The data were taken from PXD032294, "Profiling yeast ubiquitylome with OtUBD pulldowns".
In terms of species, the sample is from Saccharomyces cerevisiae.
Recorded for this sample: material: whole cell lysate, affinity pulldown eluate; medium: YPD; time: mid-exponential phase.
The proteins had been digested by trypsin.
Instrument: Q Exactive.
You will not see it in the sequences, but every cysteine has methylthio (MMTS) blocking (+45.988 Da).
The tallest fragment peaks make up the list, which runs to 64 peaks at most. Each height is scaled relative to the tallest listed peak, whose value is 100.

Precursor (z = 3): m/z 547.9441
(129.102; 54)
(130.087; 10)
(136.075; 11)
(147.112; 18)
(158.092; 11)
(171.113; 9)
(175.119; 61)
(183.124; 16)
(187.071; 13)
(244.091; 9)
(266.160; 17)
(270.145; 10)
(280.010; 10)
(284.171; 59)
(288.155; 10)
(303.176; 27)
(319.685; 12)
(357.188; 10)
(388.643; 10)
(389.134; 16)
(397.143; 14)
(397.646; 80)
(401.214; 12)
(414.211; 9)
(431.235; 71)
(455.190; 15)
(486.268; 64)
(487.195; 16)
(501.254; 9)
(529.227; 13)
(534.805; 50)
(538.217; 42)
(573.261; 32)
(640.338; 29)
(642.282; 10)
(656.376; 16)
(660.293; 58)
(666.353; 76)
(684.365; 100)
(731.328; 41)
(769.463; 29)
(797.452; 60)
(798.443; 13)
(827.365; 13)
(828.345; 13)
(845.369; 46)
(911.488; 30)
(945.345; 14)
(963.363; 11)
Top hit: IRSEPTLNASSSDHK
Estimated confidence: almost certain, 99%
Also possible: none
Mods: none
Chemical formula: C67H112N22O26
Theoretical neutral mass: 1640.8118 Da
Precursor error: -0.8 ppm
Bonds covered: 8 of 14
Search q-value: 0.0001
Protein match: Transcriptional activator of sulfur metabolism MET4 (MET4, P32389)
Location: 526-540
Species: Saccharomyces cerevisiae
Order not fixed by the main ion series: I1-E4, P5-T6, S11-D13
Marked peaks:
147.112  y1
284.171  y2
573.261  y5
660.293  y6
731.328  y7
845.369  y8
486.268  b4
684.365  b6
797.452  b7
911.488  b8
129.102  y1-H2O
130.087  y1-NH3
266.160  y2-H2O
642.282  y6-H2O
827.365  y8-H2O
828.345  y8-NH3
666.353  b6-H2O
656.376  a6